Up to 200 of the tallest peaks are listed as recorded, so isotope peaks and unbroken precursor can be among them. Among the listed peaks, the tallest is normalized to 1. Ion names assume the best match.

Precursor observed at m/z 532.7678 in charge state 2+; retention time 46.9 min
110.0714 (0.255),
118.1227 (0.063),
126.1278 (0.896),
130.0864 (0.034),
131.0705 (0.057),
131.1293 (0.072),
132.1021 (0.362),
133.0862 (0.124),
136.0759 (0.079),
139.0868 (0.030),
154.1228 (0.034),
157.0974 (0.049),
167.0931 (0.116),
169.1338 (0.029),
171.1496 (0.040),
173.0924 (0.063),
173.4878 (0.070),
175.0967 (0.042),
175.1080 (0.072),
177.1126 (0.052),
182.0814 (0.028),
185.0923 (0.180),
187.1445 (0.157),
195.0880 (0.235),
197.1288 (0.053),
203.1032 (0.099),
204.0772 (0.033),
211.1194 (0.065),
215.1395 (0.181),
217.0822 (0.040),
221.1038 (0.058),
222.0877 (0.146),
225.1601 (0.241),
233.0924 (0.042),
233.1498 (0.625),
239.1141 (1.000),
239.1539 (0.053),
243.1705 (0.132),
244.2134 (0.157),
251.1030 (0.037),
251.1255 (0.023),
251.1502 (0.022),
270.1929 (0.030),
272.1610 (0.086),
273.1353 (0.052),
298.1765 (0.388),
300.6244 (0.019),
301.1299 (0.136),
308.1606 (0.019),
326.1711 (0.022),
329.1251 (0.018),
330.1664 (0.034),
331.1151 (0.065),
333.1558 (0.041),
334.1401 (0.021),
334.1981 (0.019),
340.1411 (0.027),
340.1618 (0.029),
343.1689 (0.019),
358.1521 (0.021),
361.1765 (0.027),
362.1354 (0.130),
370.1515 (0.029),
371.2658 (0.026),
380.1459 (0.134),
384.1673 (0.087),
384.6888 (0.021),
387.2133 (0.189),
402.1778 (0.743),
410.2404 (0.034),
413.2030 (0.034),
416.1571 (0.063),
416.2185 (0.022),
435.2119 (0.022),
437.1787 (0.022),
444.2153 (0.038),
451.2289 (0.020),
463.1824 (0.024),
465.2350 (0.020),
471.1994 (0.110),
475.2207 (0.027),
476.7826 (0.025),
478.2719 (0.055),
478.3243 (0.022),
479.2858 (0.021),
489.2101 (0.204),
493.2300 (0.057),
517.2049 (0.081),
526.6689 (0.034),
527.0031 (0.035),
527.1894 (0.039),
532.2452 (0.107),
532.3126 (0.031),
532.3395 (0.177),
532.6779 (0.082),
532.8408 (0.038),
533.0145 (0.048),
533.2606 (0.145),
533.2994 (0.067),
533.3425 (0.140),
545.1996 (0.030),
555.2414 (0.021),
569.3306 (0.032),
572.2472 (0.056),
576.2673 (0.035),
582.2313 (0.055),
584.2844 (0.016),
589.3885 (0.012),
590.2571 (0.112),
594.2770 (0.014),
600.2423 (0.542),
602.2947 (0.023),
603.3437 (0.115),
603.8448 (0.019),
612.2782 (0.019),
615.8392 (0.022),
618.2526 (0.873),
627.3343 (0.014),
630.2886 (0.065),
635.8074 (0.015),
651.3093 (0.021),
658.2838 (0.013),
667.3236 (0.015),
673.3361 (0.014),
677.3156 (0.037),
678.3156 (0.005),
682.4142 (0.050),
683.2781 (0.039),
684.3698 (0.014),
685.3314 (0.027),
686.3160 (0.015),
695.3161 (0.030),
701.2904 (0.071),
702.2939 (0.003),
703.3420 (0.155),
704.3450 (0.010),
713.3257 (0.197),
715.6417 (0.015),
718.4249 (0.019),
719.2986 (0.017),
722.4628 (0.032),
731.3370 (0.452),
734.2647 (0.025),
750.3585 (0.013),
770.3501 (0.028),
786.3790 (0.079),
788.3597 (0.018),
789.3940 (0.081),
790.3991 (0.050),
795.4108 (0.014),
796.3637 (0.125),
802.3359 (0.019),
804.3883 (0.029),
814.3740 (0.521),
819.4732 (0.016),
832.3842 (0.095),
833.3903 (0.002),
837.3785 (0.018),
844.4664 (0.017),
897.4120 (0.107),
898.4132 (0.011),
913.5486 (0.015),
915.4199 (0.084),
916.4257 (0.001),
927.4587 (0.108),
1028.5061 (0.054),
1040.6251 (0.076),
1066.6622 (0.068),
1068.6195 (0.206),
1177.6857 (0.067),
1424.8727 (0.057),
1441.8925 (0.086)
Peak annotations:
132.1021 → y_1
233.1498 → y_2
334.1981 → y_3
239.1141 → b_2
402.1778 → b_3
489.2101 → b_4
618.2526 → b_5
731.3370 → b_6
832.3842 → b_7
215.1395 → y_2-H2O
221.1038 → b_2-H2O
384.1673 → b_3-H2O
471.1994 → b_4-H2O
600.2423 → b_5-H2O
300.6244 → b_5-H2O(2+)
713.3257 → b_6-H2O
814.3740 → b_7-H2O
915.4199 → b_8-H2O
211.1194 → a_2
590.2571 → a_5
703.3420 → a_6
804.3883 → a_7
175.1080 → TT-CO internal
185.0923 → TT-H2O internal
203.1032 → TT internal
217.0822 → SE internal
233.0924 → YS-H2O internal
251.1030 → YS internal
273.1353 → HY-CO internal
301.1299 → HY internal
330.1664 → SEL internal
362.1354 → YSE-H2O internal
380.1459 → YSE internal
493.2300 → YSEL internal
517.2049 → HYSE internal
110.0714 → H immonium
136.0759 → Y immonium
704.3450 → a_6 isotope
833.3903 → b_7 isotope
916.4257 → b_8-H2O isotope
Putative IDs:
- THYSELTTL [0.99]
PTMs: none
Elemental formula: C47H73N11O17
Monoisotopic mass: 1063.5186 Da
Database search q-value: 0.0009
Protein's organism: Homo sapiens
Neutral mass: 1063.521 Da
Stretches of unproven order: T1-H2

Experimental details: Organism(s): Homo sapiens. MHC I-associated peptides were eluted from fresh frozen tumours, labelled with TMTzero and desalted on C18. They were analysed by nanoLC (C18, 90 min gradient) on an Orbitrap Fusion with HCD MS/MS. Sample details: material: primary breast tumour tissue; clinical group: breast cancer; treatment: none (no chemotherapy before resection); extract: MHC class I-associated peptides. These are peptides measured without any protease digest. The measurements were made on Orbitrap Fusion.